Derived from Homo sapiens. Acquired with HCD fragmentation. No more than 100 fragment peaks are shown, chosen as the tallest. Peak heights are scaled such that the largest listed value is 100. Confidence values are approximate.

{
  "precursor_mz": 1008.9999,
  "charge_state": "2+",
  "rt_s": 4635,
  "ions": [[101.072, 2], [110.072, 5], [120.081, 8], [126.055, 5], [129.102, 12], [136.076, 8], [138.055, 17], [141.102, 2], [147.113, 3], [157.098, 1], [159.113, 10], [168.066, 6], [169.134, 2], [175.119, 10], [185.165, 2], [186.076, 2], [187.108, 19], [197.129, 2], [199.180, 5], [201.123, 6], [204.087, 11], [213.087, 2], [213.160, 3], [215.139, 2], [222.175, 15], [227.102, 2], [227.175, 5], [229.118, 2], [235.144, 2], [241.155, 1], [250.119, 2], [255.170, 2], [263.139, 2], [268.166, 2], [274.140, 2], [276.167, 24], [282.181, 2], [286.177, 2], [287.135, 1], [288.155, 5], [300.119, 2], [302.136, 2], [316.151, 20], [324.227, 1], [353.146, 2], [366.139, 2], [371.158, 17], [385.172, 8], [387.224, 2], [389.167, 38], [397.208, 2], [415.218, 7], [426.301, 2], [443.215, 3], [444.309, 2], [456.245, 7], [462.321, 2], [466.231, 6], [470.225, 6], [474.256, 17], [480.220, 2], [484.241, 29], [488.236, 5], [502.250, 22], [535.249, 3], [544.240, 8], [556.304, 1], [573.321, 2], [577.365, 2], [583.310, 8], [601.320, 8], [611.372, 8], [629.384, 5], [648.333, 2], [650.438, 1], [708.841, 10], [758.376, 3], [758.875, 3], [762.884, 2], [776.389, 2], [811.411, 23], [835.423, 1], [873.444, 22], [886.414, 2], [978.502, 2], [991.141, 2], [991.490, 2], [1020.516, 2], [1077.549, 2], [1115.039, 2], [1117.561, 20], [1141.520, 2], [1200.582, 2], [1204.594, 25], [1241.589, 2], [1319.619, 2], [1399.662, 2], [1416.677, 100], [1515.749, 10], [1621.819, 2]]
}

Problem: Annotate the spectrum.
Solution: y1+ +R (175.119), y2+ +T (276.167), y5+ +GSD (535.249), y6+ +L (648.333), y8+ +GA (776.389), y9+ +P (873.444), y10+ +F (1020.516), y11+ +P (1117.561), y12+ +S (1204.594), y13+ +D (1319.619), y14+ +P (1416.677), y14++ (708.841), y15+ +V (1515.749), y15++ (758.376), b2+ +SV (187.108), b3+ +S (274.140), b4+ +D (389.167), b5+ +I (502.250), b6+ +V (601.320), y14-NH3+ (1399.662), b4-H2O+ (371.158), b5-H2O+ (484.241), b6-H2O+ (583.310), a2+ (159.113), a5+ (474.256), a6+ (573.321), int VP-CO (169.134), int IV-CO (185.165), int VP (197.129), int DI-CO (201.123), int PD (213.087), int IV (213.160), int DI (229.118), int PDS (300.119), int VSD (302.136), int SDI (316.151), int VSDI (415.218), int PDSPF (544.240), imm(F) (120.081), y15++ iso1 (758.875)

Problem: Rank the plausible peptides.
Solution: {"SVSDIVPDSPFPGALGSDTR": "99%"}

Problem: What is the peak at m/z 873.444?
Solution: Peak m/z 873.444 -> y9+: the last 9 residues (PGALGSDTR), charge 1+.

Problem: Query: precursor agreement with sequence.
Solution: m/z calculated: 1008.9973. Resulting error: +2.6 ppm.